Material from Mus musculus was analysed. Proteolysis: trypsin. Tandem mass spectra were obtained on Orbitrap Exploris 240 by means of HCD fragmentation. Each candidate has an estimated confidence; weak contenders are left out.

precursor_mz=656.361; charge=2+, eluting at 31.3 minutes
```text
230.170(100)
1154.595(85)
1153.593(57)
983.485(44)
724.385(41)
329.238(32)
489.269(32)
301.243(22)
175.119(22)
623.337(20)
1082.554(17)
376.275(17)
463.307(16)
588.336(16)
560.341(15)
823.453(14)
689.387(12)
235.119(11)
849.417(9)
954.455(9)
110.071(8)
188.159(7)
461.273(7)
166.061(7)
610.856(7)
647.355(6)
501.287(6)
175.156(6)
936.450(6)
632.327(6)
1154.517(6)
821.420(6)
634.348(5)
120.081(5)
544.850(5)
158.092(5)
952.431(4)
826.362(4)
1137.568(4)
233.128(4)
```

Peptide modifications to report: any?
Yes. Mods: a TMT 6/10/11-plex tag on the N-terminus, carbamidomethylation on C2, carbamidomethylation on C5 and a TMT 6/10/11-plex tag on K7.

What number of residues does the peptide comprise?
Residues: 7.

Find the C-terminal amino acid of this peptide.
Lysine, written K.

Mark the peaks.
376.28 [y1 +K[TMT6plex]] | 463.31 [y2 +S] | 623.34 [y3 +C[Carbamidomethyl]] | 724.39 [y4 +T] | 823.45 [y5 +V] | 983.49 [y6 +C[Carbamidomethyl]] | 329.24 [b1 +[TMT6plex]-V] | 489.27 [b2 +C[Carbamidomethyl]] | 588.34 [b3 +V] | 689.39 [b4 +T] | 849.42 [b5 +C[Carbamidomethyl]] | 936.45 [b6 +S] | 301.24 [a1] | 461.27 [a2] | 560.34 [a3] | 821.42 [a5] | 647.36 [precursor-H2O++] | 230.17 [intact tag]

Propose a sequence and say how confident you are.
  [TMT6plex]-VC[Carbamidomethyl]VTC[Carbamidomethyl]SK[TMT6plex] | almost certain

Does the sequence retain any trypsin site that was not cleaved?
The peptide contains none.

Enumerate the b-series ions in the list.
b1, b2, b3, b4, b5 and b6.

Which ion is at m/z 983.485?
Ion: y6. m/z: 983.485. Corresponds to the last 6 residues (CVTCSK), charge 1+.